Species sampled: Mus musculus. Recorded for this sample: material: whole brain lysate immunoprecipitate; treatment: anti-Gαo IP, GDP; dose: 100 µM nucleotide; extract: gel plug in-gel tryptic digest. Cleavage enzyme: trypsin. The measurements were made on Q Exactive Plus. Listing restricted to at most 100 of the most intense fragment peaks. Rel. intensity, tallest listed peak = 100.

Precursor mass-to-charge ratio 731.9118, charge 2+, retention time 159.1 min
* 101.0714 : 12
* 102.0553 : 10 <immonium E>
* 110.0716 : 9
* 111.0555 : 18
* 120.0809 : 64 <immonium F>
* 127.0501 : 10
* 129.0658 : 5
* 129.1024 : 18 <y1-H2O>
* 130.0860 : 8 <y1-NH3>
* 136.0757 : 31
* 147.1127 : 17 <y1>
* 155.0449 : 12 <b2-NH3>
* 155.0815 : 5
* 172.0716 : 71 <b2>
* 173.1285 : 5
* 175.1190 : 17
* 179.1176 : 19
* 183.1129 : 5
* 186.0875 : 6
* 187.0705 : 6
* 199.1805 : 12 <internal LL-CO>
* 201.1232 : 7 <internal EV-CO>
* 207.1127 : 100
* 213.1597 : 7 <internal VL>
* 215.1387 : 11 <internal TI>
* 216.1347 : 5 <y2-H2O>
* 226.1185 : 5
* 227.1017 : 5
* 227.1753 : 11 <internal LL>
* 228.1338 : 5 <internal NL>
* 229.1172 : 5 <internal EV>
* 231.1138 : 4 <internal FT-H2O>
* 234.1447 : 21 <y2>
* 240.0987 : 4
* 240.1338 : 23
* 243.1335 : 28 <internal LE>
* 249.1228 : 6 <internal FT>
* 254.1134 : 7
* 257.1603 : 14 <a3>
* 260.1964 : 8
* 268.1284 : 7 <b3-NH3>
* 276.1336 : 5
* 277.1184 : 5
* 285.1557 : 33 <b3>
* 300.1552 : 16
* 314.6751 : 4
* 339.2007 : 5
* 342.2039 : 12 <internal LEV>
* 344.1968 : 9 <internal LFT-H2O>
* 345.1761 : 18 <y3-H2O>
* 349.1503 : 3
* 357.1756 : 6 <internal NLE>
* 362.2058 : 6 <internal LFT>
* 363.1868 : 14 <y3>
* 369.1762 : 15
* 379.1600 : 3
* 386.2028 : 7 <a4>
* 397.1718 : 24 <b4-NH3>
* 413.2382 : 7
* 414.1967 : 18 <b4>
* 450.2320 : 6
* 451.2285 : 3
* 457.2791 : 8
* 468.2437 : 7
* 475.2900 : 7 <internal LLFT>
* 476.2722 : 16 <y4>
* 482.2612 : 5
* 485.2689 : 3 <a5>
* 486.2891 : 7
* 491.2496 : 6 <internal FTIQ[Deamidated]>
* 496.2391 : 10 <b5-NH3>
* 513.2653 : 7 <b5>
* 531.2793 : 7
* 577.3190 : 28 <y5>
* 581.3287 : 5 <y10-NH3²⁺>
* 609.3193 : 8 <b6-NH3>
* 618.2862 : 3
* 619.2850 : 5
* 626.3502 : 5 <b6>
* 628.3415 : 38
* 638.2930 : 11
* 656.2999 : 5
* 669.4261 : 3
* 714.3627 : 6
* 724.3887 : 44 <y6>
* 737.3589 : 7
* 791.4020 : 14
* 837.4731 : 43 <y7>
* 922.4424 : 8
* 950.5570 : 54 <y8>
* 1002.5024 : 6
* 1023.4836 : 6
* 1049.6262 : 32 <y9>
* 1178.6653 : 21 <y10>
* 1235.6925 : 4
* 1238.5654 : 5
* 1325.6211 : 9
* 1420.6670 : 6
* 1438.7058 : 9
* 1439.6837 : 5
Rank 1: GNLEVLLFTIQ[Deamidated]SK
Assignment confidence: very strong
Could also be: none
Modifications: deamidation on Q11; Error: +0.8 ppm; Matched intensity: 59%; Backbone bonds with an ion: 11 of 12; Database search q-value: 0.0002; Order taken from the database: G1-N2